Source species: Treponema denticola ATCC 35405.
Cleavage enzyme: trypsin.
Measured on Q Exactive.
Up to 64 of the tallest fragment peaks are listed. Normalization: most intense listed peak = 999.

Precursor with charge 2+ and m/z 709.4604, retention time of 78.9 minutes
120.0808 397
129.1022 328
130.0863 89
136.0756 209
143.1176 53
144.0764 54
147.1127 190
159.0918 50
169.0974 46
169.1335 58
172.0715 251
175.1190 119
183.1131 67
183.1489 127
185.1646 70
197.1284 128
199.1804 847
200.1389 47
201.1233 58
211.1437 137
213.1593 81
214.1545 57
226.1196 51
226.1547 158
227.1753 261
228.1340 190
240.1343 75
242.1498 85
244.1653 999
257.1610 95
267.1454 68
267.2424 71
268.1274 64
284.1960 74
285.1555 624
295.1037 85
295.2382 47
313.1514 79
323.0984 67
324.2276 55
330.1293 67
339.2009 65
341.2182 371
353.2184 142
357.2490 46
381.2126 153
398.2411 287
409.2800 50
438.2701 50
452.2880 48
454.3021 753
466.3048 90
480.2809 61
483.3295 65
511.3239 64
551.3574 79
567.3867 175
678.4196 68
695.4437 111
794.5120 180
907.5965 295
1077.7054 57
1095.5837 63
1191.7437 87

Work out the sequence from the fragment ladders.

Precursor m/z 709.4604 at 2+ works out to 1416.906 Da neutral mass.

Start at 19.018 (water plus a proton) and follow the y series from the C-terminus:
y1 147.1127: +128.0949 = K
y2 244.1653: +97.0526 = P
y3 357.2490: +113.0837 = L/I
y4 454.3021: +97.0531 = P
y5 567.3867: +113.0846 = L/I
y6 695.4437: +128.0570 = Q
y7 794.5120: +99.0683 = V
y8 907.5965: +113.0845 = L/I
y10 1077.7054: +170.1089 = a gap consistent with A + V, or G + L/I
y11 1191.7437: +114.0383 = N
Delta (MH+ - last y): 226.17 = perhaps L/I + L/I

b ladder as read from the N-terminus, with a proton (1.007) as the base:
b2 227.1753: +226.1680 = perhaps L/I + L/I
b3 341.2182: +114.0429 = N
b4 398.2411: +57.0229 = G
b5 511.3239: +113.0828 = L/I

Reading, N- to C-terminus: [226.1680]NGLLVQLPLPK (unresolved stretches are given as masses). Leu and Ile weigh the same, so both are written L.

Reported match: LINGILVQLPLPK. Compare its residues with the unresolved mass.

226.1680: LI, 226.168 by calculation
The whole peptide comes to 1416.907 Da, against 1416.906 measured.

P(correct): 99%
What each peak is: 129.1022 y1-H2O, 130.0863 y1-NH3, 144.0764 internal NG-CO, 147.1127 y1, 172.0715 internal NG, 183.1489 internal LP-CO, 185.1646 internal LV-CO, 199.1804 a2, 200.1389 internal IN-CO, 211.1437 internal LP, 213.1593 internal LV, 214.1545 internal QL-CO, 226.1547 y2-H2O, 227.1753 b2, 228.1340 internal IN, 242.1498 internal QL, 244.1653 y2, 284.1960 internal GIL, 285.1555 internal ING, 324.2276 internal LPL, 339.2009 internal QLP, 341.2182 b3, 357.2490 y3, 381.2126 b4-NH3, 398.2411 b4, 438.2701 internal VQLP, 452.2880 internal QLPL, 454.3021 y4, 483.3295 a5, 511.3239 b5, 567.3867 y5, 678.4196 y6-NH3, 695.4437 y6, 794.5120 y7, 907.5965 y8, 1077.7054 y10, 1191.7437 y11